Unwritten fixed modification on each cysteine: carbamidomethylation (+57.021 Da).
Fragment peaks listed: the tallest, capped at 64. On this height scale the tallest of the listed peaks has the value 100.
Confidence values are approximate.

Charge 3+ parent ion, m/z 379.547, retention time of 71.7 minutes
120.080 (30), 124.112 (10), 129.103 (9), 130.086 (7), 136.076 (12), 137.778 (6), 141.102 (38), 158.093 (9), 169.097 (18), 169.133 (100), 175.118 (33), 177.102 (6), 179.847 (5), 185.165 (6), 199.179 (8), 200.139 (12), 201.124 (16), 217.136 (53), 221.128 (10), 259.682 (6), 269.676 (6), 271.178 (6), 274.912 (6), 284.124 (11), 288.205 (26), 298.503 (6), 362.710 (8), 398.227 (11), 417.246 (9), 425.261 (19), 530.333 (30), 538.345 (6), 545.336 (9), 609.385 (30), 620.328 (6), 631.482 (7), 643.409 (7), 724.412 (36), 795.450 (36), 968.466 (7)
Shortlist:
1) LMPADALHIR (99%)
Elemental formula: C50H85N15O13S | Matched intensity: 51% | Backbone bonds with an ion: 7 of 9 | Source protein: UDP-N-acetylmuramoylalanine--D-glutamate ligase (murD, Q1LIM4) | Residues: 314-323 | Organism: Cupriavidus metallidurans | Measured neutral mass: 1135.619 Da | Order taken from the database: L1-P3
Identified fragments: internal PA-CO (141.102), y1-NH3 (158.093), internal PA (169.097), y1 (175.118), a2 (217.136), y4++ (269.676), y2-NH3 (271.178), internal PAD (284.124), y2 (288.205), y6++ (362.710), y7++ (398.227), y3 (425.261), y4 (538.345), y5 (609.385), y6 (724.412), y7 (795.450)

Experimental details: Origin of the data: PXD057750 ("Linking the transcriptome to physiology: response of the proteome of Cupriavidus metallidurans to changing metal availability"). Origin (species): Cupriavidus metallidurans CH34. Recorded for this sample: medium: Tris-buffered mineral salt medium with sodium gluconate. Proteins were digested with trypsin. Precursors were fragmented using HCD; instrument: Orbitrap Exploris 480.